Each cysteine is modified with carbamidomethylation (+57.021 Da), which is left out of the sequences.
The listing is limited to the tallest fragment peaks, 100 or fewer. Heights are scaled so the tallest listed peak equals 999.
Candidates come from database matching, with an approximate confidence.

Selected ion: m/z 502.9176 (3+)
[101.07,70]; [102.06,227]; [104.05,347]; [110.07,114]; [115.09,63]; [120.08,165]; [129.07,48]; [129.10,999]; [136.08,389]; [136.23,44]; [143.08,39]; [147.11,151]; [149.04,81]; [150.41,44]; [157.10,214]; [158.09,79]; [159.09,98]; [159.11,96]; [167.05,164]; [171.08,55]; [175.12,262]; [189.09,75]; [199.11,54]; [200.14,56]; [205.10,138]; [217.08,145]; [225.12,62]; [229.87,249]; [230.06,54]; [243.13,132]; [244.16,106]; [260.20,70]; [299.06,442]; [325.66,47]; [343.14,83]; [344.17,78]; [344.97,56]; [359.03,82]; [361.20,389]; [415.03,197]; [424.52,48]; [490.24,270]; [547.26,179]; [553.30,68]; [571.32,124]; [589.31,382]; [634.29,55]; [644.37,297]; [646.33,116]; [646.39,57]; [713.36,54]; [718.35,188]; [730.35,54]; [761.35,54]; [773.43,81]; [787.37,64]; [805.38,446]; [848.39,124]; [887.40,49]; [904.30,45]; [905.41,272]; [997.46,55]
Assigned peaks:
- 101.07: imm(Q)
- 102.06: imm(E)
- 104.05: imm(M)
- 158.09: y1-NH3
- 159.09: imm(W)
- 175.12: y1
- 200.14: b2
- 344.17: y2-NH3
- 361.20: y2
- 490.24: y3
- 553.30: b6-H2O
- 571.32: b6
- 589.31: y4
- 718.35: y5
- 787.37: y6-H2O
- 805.38: y6
Sequence: AKQAATMSEVEWR
Probability correct: 98%
Lower-ranked matches: none close
Modified residues: none
Theoretical neutral mass: 1505.7297 Da
Precursor error: +0.9 ppm
Matched intensity: 34%
Cleavages seen: 8 of 12
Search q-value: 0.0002

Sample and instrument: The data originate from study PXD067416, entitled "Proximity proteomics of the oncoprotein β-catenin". This one is from Homo sapiens. Recorded for this sample: strain: HEK293T; material: cells, streptavidin pull-down of biotinylated proteins; treatment: biotin; dose: 500 µM biotin; time: 3 h biotin labelling; medium: DMEM with 10% fetal bovine serum. Peptides were produced with trypsin as the protease. Setup: LTQ Orbitrap Velos, HCD.